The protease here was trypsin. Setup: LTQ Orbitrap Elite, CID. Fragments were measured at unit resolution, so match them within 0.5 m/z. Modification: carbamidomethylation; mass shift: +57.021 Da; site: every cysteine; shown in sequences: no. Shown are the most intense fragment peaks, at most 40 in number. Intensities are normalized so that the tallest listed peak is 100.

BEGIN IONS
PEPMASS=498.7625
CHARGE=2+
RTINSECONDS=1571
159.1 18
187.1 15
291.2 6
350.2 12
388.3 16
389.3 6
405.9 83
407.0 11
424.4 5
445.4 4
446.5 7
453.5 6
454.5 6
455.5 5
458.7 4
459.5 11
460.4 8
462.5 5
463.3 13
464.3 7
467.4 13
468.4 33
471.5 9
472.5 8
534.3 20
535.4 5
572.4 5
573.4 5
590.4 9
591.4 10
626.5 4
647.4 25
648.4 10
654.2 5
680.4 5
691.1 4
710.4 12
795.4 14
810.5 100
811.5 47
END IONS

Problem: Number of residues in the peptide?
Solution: The peptide has 9 residues.

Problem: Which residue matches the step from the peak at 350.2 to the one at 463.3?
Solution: Difference 113.1, in line with leucine or isoleucine (L/I) (residue mass 113.1).

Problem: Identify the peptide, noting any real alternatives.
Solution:
  SVYIQGMAK, high

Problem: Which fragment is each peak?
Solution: [(159.1, "a2"), (187.1, "b2"), (350.2, "b3"), (388.3, "y4-H2O"), (405.9, "y7++"), (463.3, "b4"), (534.3, "y5"), (535.4, "y5 iso1"), (591.4, "b5"), (647.4, "y6"), (648.4, "b6"), (810.5, "y7"), (811.5, "y7 iso1")]

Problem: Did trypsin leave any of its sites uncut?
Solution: Zero missed sites.